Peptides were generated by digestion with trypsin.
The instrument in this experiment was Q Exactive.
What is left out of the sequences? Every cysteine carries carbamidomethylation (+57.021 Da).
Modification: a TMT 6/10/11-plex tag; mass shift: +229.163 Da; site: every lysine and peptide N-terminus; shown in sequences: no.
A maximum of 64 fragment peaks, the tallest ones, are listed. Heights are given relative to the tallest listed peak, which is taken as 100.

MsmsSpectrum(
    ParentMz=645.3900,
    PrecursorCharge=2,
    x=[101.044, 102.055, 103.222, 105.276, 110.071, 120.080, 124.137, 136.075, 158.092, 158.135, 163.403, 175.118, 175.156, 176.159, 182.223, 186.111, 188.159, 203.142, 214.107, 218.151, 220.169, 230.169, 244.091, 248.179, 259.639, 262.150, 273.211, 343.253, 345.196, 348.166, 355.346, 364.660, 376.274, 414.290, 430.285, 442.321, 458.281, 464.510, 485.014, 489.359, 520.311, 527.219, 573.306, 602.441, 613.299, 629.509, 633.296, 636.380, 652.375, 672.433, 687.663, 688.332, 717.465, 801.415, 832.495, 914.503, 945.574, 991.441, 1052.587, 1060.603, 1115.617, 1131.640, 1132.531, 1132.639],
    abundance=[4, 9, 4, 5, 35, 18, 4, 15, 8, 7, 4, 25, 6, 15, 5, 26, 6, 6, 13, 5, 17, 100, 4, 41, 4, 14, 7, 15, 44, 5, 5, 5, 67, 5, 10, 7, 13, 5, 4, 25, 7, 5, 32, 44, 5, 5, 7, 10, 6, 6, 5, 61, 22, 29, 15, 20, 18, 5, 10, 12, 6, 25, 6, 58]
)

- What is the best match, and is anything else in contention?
  DIDDILK
Reliability: firm

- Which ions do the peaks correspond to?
  376.27 y(1)
489.36 y(2)
602.44 y(3)
717.47 y(4)
832.50 y(5)
945.57 y(6)
345.20 b(1)
458.28 b(2)
573.31 b(3)
688.33 b(4)
801.42 b(5)
914.50 b(6)
430.29 a(2)
636.38 prec-H2O^2+
230.17 tag ion

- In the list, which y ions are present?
  y1, y2, y3, y4, y5 and y6.

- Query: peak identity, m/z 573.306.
  For m/z 573.306, the assignment is b(3): the first 3 residues (DID), charge 1+.

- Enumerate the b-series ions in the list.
  b1, b2, b3, b4, b5 and b6.